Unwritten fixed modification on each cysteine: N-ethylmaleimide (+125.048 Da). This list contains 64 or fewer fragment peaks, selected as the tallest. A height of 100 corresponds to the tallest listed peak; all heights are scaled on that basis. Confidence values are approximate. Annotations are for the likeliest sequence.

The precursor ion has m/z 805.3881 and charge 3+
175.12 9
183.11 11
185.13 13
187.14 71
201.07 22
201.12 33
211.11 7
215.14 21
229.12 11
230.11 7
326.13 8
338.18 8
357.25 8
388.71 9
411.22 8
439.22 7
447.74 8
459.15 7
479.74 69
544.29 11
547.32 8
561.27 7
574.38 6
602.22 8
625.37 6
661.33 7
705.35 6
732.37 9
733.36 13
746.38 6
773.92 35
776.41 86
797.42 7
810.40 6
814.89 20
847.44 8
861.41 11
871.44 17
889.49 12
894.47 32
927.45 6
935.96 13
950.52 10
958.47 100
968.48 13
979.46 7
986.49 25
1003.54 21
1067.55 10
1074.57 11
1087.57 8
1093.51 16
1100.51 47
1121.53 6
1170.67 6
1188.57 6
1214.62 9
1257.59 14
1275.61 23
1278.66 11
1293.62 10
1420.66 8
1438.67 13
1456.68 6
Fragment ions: 357.25 y3; 732.37 y6; 861.41 y7; 958.47 y8; 479.74 y8²⁺; 1121.53 y9; 561.27 y9²⁺; 979.46 y16²⁺; 1093.51 y18²⁺; 229.12 b2; 1293.62 b11; 1456.68 b12; 894.47 y8-CH4SO; 447.74 y8-CH4SO²⁺; 211.11 b2-H2O; 326.13 b3-H2O; 439.22 b4-H2O; 746.38 b7-H2O; 847.44 b8-H2O; 1188.57 b10-H2O; 1275.61 b11-H2O; 1438.67 b12-H2O; 201.12 a2; 602.22 int(PEM[Oxidation]NN)
Suggested sequence: EVDIAVHTLCSYPEM[Oxidation]NNPIK
Match confidence: 90%
Next best: none
Modifications: oxidation on M15 | Calculated mass: 2413.1294 Da | Precursor mass error: +5.4 ppm | Intensity explained: 40% | Backbone bonds with an ion: 7 of 19 | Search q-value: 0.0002 | Species: Drosophila melanogaster | Measured neutral mass: 2413.142 Da | Residues whose order the peaks leave open: E1-V2, D3-I4, A5-S11, M15-N17, P18-K20
Likely interfering peptide: QKPM[Oxidation]EIAGYVGFANLPNQVYR, 3+, precursor 804.41. Ions: 175.12 y1; 338.18 y2; 776.41 y6; 871.44 b8; 889.49 y7; 1003.54 y8; 1074.57 y9; 1278.66 y11

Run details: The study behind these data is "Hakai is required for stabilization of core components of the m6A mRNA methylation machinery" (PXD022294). The analysed material came from Drosophila melanogaster. Recorded for this sample: strain: S2R+; material: cells; silac mix: Hakai knockdown (heavy) vs lacZ control knockdown (light), forward. Digestion protease: trypsin. Acquisition details: instrument Q Exactive Plus, fragmentation HCD.